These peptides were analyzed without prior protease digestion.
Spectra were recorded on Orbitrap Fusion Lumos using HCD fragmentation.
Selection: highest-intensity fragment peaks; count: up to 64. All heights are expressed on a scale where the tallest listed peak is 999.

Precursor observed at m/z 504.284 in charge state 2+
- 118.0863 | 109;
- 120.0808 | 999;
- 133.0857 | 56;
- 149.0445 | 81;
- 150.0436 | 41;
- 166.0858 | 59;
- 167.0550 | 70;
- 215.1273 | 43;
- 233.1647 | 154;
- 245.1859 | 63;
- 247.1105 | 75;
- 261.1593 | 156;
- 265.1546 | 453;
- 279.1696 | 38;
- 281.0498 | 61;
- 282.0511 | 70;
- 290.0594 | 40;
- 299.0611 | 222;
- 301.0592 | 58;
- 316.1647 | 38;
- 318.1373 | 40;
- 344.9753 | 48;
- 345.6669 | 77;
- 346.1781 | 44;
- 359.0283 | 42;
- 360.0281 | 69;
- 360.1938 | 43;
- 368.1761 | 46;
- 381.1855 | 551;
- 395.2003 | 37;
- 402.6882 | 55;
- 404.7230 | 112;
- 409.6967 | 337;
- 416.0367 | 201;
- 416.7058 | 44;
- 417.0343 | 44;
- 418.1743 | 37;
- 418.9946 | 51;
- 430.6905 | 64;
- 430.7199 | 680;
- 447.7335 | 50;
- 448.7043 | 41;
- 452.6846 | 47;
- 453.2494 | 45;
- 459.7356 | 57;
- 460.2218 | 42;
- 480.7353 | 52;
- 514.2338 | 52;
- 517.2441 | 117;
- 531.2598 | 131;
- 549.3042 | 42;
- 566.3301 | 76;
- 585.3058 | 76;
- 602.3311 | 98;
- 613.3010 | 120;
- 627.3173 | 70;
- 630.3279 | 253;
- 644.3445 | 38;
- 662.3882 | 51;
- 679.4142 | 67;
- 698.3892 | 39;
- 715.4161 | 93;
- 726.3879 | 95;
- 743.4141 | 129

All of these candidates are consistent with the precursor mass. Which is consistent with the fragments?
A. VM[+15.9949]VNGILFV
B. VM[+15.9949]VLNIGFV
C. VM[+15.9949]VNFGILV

A.

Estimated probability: 99%
Identified fragments:
mz,ion
118.0863,y1
120.0808,imm(F)
247.1105,b2
265.1546,y2
346.1781,b3
418.1743,int. M[+15.9949]VNG
460.2218,b4
517.2441,b5
566.3301,b6-64
602.3311,a6
613.3010,b6-17
630.3279,b6
662.3882,y6
679.4142,b7-64
715.4161,a7
726.3879,b7-17
743.4141,b7